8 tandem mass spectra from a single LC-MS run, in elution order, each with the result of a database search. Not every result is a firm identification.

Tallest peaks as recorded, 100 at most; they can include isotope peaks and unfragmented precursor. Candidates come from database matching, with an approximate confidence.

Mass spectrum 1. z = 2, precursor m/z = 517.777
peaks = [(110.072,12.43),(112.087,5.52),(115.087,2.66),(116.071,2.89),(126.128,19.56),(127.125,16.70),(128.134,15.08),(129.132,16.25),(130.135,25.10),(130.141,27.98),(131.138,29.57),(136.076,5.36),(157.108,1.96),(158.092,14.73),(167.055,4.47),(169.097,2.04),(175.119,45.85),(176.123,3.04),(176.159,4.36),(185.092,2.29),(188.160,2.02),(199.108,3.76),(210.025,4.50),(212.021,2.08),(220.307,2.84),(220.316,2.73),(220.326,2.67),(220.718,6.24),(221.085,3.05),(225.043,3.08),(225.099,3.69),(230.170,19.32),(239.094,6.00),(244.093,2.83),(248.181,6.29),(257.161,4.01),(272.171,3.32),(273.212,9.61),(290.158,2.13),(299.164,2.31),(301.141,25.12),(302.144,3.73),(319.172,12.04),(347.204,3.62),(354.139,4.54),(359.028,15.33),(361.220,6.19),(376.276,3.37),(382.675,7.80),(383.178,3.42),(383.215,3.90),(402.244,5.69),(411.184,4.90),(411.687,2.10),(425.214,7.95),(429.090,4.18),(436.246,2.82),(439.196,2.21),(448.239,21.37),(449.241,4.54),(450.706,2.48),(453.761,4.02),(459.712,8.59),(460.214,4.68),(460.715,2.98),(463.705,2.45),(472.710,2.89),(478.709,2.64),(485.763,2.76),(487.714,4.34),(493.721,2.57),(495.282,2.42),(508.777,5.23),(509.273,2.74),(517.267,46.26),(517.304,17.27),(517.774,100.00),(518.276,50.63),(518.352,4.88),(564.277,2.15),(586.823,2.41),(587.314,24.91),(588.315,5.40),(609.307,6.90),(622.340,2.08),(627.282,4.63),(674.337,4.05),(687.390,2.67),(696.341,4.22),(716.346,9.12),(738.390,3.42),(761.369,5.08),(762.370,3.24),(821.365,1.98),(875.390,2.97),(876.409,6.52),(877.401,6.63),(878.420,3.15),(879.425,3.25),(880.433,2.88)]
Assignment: no peptide assigned

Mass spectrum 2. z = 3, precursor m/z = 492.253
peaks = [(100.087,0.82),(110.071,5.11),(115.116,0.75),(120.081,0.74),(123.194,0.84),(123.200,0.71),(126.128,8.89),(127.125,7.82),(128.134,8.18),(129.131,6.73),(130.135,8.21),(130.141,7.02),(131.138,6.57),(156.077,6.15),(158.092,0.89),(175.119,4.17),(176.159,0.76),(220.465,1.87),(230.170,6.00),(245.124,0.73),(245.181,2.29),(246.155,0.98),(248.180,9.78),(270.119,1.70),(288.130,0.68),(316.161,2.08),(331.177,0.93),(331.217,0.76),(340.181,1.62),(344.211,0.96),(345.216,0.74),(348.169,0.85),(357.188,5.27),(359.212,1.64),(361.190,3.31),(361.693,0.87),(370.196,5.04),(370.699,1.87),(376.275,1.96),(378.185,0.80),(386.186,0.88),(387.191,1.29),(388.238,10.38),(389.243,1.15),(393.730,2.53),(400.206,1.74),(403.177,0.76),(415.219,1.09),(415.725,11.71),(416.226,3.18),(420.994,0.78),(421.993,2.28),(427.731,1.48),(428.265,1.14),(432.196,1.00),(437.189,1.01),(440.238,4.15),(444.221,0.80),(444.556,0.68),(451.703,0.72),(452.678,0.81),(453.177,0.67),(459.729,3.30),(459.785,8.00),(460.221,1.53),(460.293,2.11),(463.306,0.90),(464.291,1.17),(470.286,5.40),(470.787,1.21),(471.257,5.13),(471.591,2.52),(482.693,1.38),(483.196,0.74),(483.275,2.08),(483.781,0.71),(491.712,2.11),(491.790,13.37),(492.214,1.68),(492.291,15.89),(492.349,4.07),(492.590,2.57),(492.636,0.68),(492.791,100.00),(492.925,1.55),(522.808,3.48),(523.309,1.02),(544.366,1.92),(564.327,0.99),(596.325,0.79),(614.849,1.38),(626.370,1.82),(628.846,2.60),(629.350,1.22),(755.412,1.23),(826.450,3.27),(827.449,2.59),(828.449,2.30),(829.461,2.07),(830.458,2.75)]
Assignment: no peptide assigned

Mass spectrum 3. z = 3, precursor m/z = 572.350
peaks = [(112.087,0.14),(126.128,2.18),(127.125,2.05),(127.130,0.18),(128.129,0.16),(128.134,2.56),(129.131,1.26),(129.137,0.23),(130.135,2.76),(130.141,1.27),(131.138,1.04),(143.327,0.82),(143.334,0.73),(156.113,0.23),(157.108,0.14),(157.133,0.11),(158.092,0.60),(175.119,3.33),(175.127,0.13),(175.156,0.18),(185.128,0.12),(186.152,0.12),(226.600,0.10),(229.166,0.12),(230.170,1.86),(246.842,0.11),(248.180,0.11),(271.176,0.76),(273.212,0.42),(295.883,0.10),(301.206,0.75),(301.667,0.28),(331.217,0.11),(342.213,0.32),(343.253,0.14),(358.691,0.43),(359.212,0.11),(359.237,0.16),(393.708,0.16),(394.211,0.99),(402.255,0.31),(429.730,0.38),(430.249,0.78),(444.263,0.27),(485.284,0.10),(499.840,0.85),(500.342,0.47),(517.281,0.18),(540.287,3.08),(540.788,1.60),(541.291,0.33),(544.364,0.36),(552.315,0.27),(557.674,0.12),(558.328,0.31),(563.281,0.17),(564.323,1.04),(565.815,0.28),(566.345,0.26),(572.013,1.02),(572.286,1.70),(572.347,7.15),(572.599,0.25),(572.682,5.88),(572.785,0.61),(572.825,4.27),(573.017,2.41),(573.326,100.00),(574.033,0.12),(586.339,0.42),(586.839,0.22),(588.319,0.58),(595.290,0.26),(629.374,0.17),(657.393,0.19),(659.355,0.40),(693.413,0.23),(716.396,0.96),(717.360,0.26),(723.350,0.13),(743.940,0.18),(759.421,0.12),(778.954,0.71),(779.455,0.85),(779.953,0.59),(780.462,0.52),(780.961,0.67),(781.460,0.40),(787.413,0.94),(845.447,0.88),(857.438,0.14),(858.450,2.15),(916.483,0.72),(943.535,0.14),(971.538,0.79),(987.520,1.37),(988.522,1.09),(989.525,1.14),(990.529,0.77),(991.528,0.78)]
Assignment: (+229.16)-TAGEEPK(+229.16)PAK(+229.16)
Est. probability: 0.45
Other candidates: -
Peak labels: 544.36 y3, 499.84 y5++, 657.39 y8++, 331.22 b1, 402.26 b2, 588.32 b4, 717.36 b5, 586.34 b7++, 566.35 precursor-H2O+++, 572.35 precursor+++, 230.17 intact tag, 126.13 reporter, 127.13 reporter, 127.13 reporter, 128.13 reporter, 128.13 reporter, 129.13 reporter, 129.14 reporter, 130.14 reporter, 130.14 reporter, 131.14 reporter, 500.34 y5++ isotope, 572.68 precursor+++ isotope, 573.02 precursor+++ 2nd isotope, 586.84 b7++ isotope
Probable co-eluting peptide: (+229.16)-AESAAGAALR/2 at m/z 573.33, with 175.12 y1, 359.24 y3, 430.25 b2, 517.28 b3, 629.37 y7, 659.36 b5, 787.41 b7, 845.45 y9, 858.45 b8, 971.54 b9

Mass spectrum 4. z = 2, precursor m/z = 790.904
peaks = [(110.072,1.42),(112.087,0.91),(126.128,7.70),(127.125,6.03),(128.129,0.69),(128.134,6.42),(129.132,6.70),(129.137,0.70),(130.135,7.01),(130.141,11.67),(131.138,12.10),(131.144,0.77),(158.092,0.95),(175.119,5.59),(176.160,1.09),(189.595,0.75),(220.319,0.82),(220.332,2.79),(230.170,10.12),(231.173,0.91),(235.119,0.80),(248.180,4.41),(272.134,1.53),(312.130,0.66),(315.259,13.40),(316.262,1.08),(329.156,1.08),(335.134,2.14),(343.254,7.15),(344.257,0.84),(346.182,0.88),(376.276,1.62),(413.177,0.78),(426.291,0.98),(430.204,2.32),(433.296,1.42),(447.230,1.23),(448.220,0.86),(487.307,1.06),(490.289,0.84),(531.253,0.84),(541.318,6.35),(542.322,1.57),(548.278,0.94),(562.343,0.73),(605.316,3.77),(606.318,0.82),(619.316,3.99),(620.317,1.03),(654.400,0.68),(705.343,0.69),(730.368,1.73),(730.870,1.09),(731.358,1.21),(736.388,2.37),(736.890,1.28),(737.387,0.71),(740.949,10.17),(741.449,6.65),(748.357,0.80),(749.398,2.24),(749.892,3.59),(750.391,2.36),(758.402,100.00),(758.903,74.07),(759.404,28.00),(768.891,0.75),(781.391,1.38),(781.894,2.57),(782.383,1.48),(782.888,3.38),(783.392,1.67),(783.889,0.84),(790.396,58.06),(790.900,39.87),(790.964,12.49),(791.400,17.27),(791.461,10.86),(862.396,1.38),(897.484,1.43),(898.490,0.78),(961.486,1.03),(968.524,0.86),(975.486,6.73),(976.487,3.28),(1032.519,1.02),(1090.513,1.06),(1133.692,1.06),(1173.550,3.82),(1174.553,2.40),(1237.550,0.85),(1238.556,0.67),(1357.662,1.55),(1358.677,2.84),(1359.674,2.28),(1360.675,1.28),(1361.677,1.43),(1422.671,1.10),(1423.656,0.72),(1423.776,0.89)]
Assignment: unknown

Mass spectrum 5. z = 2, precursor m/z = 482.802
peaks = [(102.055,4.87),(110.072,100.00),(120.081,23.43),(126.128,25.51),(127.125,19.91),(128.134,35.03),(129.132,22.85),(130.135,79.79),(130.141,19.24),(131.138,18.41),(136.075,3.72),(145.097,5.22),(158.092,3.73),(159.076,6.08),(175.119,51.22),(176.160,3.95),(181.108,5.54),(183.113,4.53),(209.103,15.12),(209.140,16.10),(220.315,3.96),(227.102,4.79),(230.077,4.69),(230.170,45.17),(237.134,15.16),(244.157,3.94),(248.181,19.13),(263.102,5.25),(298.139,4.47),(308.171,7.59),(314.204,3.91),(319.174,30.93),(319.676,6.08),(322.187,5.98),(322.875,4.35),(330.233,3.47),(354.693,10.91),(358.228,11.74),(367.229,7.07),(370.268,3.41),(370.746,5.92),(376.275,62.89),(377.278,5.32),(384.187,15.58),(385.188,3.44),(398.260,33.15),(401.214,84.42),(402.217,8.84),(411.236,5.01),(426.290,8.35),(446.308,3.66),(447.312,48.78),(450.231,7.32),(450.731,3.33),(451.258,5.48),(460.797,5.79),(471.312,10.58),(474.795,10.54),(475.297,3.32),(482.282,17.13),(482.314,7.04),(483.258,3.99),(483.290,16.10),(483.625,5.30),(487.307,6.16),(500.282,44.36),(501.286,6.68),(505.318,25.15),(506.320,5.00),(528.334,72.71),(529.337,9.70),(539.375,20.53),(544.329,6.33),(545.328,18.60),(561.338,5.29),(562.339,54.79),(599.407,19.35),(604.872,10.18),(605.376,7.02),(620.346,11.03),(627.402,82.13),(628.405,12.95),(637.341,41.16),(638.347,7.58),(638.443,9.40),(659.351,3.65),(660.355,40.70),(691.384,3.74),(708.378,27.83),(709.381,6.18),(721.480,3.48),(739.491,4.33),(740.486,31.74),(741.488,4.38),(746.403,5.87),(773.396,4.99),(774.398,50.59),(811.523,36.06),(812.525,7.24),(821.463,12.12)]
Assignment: not identified
Several fragments fit a peptide of similar m/z: (+229.16)-GALGVLAHVPER/3 at m/z 483.29, with 175.12 y1, 358.23 b2, 401.21 y3, 471.31 b3, 500.28 y4, 528.33 b4, 627.40 b5, 637.34 y5, 708.38 y6, 740.49 b6, 811.52 b7, 821.46 y7

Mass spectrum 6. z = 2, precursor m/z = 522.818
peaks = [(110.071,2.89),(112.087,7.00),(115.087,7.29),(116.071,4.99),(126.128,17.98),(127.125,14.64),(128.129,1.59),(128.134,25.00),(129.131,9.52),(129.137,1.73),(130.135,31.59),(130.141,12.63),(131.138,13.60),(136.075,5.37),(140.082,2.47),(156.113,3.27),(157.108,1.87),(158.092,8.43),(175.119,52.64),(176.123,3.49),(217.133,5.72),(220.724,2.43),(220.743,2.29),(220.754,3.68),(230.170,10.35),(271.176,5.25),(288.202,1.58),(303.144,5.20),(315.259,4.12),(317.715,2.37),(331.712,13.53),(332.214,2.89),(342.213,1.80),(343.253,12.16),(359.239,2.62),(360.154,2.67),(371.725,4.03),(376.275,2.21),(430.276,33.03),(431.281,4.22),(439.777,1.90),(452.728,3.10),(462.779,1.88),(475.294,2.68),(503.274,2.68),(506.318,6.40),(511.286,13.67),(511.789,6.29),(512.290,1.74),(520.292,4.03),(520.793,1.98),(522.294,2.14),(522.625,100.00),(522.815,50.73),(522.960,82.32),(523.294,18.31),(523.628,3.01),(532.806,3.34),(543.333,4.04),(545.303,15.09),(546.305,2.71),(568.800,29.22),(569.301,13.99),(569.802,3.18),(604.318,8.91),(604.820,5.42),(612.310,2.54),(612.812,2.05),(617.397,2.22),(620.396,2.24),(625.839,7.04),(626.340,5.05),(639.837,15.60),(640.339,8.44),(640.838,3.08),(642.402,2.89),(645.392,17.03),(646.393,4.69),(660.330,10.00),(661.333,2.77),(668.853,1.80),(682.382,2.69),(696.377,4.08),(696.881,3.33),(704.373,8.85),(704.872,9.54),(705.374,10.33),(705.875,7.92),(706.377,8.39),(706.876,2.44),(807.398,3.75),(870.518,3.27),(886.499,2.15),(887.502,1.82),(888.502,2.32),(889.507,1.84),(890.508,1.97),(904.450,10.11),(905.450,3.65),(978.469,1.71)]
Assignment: unidentified

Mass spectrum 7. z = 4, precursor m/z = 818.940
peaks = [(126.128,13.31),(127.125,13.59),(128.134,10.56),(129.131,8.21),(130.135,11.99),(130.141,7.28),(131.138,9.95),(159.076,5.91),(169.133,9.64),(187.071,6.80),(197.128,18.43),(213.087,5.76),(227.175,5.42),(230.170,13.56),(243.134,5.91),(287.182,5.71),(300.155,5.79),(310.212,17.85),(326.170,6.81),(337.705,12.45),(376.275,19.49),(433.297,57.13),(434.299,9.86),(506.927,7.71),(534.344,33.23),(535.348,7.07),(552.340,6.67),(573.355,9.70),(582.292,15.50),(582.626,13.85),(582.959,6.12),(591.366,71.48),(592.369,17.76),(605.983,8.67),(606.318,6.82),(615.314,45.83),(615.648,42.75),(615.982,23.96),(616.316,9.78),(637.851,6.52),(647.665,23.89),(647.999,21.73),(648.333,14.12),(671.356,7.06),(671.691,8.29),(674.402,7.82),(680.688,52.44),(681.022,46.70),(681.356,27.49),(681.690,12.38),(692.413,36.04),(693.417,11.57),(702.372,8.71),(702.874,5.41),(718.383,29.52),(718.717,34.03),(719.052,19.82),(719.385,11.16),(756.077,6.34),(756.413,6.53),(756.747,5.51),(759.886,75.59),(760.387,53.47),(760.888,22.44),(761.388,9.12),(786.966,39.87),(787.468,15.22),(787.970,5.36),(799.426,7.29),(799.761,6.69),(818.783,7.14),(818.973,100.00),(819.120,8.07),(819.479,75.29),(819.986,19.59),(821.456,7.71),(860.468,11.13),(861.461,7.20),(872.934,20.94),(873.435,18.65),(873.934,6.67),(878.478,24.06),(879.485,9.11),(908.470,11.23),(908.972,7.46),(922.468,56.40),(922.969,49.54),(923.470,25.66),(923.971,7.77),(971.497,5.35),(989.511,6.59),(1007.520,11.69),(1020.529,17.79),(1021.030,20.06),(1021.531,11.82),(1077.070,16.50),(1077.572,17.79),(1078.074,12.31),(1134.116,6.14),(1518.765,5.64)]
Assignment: unknown

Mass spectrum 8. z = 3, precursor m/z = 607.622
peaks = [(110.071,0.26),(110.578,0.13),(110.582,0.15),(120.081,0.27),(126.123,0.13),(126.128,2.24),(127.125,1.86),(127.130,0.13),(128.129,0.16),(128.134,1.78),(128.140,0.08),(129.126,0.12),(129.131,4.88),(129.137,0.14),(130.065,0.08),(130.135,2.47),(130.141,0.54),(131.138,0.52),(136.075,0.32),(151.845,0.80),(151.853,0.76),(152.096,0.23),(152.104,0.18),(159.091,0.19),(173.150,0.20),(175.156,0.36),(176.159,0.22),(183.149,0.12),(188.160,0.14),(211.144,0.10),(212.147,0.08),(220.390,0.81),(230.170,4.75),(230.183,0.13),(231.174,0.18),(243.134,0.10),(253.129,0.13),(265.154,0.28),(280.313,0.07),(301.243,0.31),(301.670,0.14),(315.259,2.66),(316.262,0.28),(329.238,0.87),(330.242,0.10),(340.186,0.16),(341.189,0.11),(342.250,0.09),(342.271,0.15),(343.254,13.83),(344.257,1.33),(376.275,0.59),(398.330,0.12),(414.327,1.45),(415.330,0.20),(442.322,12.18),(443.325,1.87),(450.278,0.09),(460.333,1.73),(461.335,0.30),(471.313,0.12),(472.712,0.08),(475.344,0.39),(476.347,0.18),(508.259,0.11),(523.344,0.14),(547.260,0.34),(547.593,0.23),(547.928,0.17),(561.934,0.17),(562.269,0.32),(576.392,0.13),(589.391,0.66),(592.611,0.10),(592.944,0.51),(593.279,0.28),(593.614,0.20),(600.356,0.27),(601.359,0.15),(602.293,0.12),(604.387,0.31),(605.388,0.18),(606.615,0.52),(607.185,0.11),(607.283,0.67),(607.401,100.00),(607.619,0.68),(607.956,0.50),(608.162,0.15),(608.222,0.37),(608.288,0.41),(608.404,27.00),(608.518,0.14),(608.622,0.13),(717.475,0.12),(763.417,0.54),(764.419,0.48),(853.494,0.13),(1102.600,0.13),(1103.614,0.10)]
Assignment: none found

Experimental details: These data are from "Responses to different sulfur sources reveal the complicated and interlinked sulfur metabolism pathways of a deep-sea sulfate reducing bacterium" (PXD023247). The sample derives from Oceanidesulfovibrio marinus. Sample details: run type: fraction series; strain: CS1; material: cells. Digestion protease: trypsin. The instrument was Q Exactive Plus, and the fragmentation method was HCD.